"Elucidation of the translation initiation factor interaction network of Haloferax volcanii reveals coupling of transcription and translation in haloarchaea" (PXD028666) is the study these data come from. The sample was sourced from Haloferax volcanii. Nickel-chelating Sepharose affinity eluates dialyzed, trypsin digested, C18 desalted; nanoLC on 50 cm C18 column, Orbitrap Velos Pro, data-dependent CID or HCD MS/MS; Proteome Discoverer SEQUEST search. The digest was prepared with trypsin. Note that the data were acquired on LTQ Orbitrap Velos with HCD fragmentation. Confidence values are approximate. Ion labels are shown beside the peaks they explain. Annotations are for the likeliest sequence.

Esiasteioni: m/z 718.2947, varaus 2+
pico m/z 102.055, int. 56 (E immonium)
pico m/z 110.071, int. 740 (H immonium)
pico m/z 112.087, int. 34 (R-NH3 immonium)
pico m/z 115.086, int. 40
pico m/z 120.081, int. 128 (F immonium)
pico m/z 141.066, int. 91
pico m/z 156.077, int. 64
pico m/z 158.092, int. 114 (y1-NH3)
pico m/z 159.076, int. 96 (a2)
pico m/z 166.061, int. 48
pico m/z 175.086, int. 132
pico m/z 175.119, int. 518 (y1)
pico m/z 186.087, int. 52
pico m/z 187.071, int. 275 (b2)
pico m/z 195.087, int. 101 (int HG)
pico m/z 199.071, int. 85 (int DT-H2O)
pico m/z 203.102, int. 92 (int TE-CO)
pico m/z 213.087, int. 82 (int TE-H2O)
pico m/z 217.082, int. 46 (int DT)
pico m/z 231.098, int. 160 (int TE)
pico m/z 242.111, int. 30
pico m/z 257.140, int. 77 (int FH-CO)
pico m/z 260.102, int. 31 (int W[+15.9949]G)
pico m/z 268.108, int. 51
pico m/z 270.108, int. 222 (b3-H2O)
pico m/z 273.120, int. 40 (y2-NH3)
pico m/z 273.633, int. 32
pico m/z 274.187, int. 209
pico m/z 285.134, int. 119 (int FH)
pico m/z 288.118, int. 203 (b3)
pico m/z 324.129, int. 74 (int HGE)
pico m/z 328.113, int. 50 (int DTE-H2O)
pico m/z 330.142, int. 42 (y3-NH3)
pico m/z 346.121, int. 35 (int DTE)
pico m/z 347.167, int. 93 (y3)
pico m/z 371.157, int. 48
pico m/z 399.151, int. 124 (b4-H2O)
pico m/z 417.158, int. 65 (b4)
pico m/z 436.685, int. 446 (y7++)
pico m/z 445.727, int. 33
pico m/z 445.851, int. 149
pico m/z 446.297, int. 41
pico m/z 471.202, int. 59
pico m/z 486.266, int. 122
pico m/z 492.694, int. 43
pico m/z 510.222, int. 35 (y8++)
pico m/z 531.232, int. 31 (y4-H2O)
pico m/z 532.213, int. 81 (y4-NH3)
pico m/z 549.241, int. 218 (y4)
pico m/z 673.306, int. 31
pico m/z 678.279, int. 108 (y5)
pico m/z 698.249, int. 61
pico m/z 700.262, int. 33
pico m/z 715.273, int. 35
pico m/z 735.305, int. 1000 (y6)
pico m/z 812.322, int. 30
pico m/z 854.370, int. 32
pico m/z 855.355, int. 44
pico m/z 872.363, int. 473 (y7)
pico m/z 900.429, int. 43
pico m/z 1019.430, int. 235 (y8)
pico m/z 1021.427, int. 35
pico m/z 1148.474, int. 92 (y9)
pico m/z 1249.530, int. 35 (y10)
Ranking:
* ADTEFHGEW[+15.9949]GDR	0.90
Modified residues: oxidation on W9; Precursor error: -3.6 ppm; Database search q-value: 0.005; Order taken from the database: A1-D2, G10-D11